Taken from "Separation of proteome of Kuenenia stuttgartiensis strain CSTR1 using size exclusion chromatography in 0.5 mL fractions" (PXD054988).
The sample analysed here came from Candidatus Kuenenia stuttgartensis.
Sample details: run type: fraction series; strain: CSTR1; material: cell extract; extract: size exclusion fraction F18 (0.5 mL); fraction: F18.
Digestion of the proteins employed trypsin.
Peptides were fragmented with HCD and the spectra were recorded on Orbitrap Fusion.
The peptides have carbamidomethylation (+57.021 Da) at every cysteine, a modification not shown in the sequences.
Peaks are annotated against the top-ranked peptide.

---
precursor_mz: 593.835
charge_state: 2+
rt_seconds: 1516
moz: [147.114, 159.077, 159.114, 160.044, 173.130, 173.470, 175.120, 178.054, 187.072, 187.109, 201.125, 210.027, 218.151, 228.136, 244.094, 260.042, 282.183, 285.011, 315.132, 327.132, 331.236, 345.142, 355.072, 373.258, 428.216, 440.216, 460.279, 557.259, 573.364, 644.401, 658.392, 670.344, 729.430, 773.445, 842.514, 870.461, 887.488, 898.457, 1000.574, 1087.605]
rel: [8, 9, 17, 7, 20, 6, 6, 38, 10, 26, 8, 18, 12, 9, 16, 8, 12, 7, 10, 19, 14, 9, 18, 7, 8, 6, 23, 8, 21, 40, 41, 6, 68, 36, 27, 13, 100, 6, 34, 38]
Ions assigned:
887.49,y8
644.40,y6
1087.61,y10
773.45,y7
1000.57,y9
187.11,b2
460.28,y4
573.36,y5
159.11,a2
331.24,y3
870.46,y8-NH3
218.15,y2
282.18,b3-H2O
315.13,NEA internal
228.14,IN internal
201.13,y2-NH3
147.11,y1
428.22,INEA internal
Sequences that fit:
1. VSINEAIELAK (confidence 0.99)
Mods: none; Theoretical neutral mass: 1185.6605 Da; Explained intensity: 54%; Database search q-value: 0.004; Precursor neutral mass: 1185.655 Da
Probable co-eluting peptide: DAGTIAGLDVVR [z=2] - y1 175.12, b2 187.07, b3 244.09, b4 345.14, y3 373.26, y6 658.39, y7 729.43, y8 842.51